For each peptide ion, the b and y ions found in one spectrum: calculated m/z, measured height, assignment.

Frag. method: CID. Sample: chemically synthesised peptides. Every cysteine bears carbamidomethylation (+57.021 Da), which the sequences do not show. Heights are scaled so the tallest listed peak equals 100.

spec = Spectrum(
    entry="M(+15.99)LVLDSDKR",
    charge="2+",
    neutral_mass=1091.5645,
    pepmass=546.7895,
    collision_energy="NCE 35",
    peakList={175.119: (10, "y1+"), 253.140: (1, "y4++"), 261.127: (27, "b2+"), 303.214: (100, "y2+"), 310.654: (1, "y5++"), 360.195: (69, "b3+"), 367.196: (1, "y6++"), 416.730: (12, "y7++"), 418.241: (2, "y3+"), 473.272: (10, "y8++"), 473.279: (10, "b4+"), 505.273: (24, "y4+"), 588.306: (11, "b5+"), 620.300: (33, "y5+"), 675.338: (2, "b6+"), 733.384: (88, "y6+"), 790.365: (61, "b7+"), 832.452: (50, "y7+"), 918.460: (2, "b8+"), 945.536: (2, "y8+")}
)

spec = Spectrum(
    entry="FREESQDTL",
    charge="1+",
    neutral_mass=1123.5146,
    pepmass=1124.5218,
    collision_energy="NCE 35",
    peakList={433.219: (2, "b3+"), 476.235: (1, "y4+"), 562.262: (6, "b4+"), 563.267: (1, "y5+"), 649.294: (1, "b5+"), 692.310: (1, "y6+"), 777.353: (4, "b6+"), 821.352: (1, "y7+"), 892.380: (100, "b7+"), 977.453: (1, "y8+"), 993.427: (4, "b8+")}
)

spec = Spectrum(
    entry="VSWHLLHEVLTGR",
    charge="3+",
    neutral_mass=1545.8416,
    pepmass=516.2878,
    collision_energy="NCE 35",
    peakList={167.098: (1, "y3++"), 175.119: (3, "y1+"), 187.108: (9, "b2+"), 223.640: (2, "y4++"), 232.140: (5, "y2+"), 273.174: (1, "y5++"), 312.169: (1, "b5++"), 333.188: (28, "y3+"), 368.711: (1, "b6++"), 373.187: (1, "b3+"), 406.225: (35, "y7++"), 437.240: (45, "b7++"), 446.272: (61, "y4+"), 462.767: (21, "y8++"), 501.761: (66, "b8++"), 510.246: (61, "b4+"), 519.309: (2, "y9++"), 545.341: (45, "y5+"), 551.296: (51, "b9++"), 587.838: (78, "y10++"), 607.838: (14, "b10++"), 623.330: (7, "b5+"), 658.362: (7, "b11++"), 674.383: (48, "y6+"), 680.878: (100, "y11++"), 686.872: (3, "b12++"), 724.394: (80, "y12++"), 736.414: (9, "b6+"), 811.442: (7, "y7+"), 873.473: (4, "b7+"), 924.526: (5, "y8+"), 1002.516: (1, "b8+"), 1037.610: (3, "y9+"), 1101.584: (2, "b9+"), 1214.668: (1, "b10+")}
)

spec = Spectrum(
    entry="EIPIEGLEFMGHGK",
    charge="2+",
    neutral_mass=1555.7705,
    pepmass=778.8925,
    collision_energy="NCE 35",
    peakList={243.134: (1, "b2+"), 340.187: (2, "b3+"), 341.193: (2, "y3+"), 398.215: (2, "y4+"), 403.187: (1, "y7++"), 453.271: (1, "b4+"), 488.239: (1, "y9++"), 529.255: (2, "y5+"), 552.761: (1, "y10++"), 582.313: (2, "b5+"), 609.303: (1, "y11++"), 639.335: (2, "b6+"), 657.829: (100, "y12++"), 676.324: (3, "y6+"), 677.329: (2, "b12++"), 714.371: (3, "y13++"), 752.419: (2, "b7+"), 805.366: (4, "y7+"), 881.461: (1, "b8+"), 918.450: (2, "y8+"), 975.472: (10, "y9+"), 1028.530: (1, "b9+"), 1104.514: (5, "y10+"), 1159.570: (1, "b10+"), 1216.592: (1, "b11+"), 1217.598: (1, "y11+"), 1314.651: (4, "y12+"), 1353.651: (1, "b12+"), 1410.672: (1, "b13+"), 1427.735: (1, "y13+")}
)

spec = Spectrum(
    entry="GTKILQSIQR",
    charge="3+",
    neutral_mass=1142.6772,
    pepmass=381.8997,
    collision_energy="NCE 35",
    peakList={144.089: (1, "b3++"), 152.092: (1, "y2++"), 159.076: (12, "b2+"), 175.119: (6, "y1+"), 200.631: (1, "b4++"), 208.634: (8, "y3++"), 252.150: (16, "y4++"), 257.173: (4, "b5++"), 287.171: (4, "b3+"), 303.178: (70, "y2+"), 316.180: (17, "y5++"), 321.203: (84, "b6++"), 364.719: (51, "b7++"), 372.722: (15, "y6++"), 400.255: (5, "b4+"), 416.262: (33, "y3+"), 421.261: (26, "b8++"), 429.264: (3, "y7++"), 485.290: (17, "b9++"), 493.311: (50, "y8++"), 503.294: (100, "y4+"), 513.340: (19, "b5+"), 543.835: (1, "y9++"), 631.352: (2, "y5+"), 641.398: (9, "b6+"), 728.430: (6, "b7+"), 841.514: (1, "b8+")}
)

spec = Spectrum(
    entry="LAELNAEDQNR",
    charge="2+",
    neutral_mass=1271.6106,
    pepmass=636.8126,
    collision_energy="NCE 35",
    peakList={185.128: (6, "b2+"), 289.162: (9, "y2+"), 314.171: (28, "b3+"), 331.149: (1, "y5++"), 366.667: (1, "y6++"), 417.220: (17, "y3+"), 423.689: (3, "y7++"), 427.255: (21, "b4+"), 480.231: (3, "y8++"), 532.247: (47, "y4+"), 541.298: (18, "b5+"), 544.752: (29, "y9++"), 580.271: (8, "y10++"), 612.335: (20, "b6+"), 661.290: (79, "y5+"), 732.327: (66, "y6+"), 741.378: (11, "b7+"), 846.370: (100, "y7+"), 856.405: (11, "b8+"), 959.454: (39, "y8+"), 984.463: (6, "b9+"), 1088.497: (18, "y9+"), 1098.506: (5, "b10+"), 1159.534: (2, "y10+")}
)